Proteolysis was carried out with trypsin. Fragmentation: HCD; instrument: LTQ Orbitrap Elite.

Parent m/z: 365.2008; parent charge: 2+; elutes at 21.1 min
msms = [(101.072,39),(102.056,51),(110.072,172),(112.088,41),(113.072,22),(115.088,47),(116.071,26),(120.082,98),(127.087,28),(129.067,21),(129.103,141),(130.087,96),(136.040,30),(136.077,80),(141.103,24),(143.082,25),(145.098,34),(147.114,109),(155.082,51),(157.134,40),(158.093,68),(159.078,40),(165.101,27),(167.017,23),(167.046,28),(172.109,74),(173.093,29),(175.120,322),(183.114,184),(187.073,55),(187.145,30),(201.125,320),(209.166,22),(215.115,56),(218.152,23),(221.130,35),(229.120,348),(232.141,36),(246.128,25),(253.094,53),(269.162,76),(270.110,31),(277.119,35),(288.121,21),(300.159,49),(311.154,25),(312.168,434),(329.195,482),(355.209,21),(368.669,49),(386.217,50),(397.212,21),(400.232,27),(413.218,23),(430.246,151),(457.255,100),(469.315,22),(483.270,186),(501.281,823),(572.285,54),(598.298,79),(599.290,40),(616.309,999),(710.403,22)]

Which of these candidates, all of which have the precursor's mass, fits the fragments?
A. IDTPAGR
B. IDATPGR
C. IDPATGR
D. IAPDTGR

It is B, IDATPGR.

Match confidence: very high, 99%
Peak annotations: 112.088 is imm R-NH3, 127.087 is internal-PG-CO, 145.098 is internal-AT-CO, 155.082 is internal-PG, 158.093 is y(1)-NH3, 159.078 is internal-DA-CO, 173.093 is internal-AT, 175.120 is y(1), 187.073 is internal-DA, 201.125 is a(2), 215.115 is y(2)-NH3, 229.120 is b(2), 232.141 is y(2), 270.110 is internal-DAT-H2O, 288.121 is internal-DAT, 300.159 is b(3), 312.168 is y(3)-NH3, 329.195 is y(3), 413.218 is y(4)-NH3, 430.246 is y(4), 483.270 is y(5)-H2O, 501.281 is y(5), 598.298 is y(6)-H2O, 616.309 is y(6)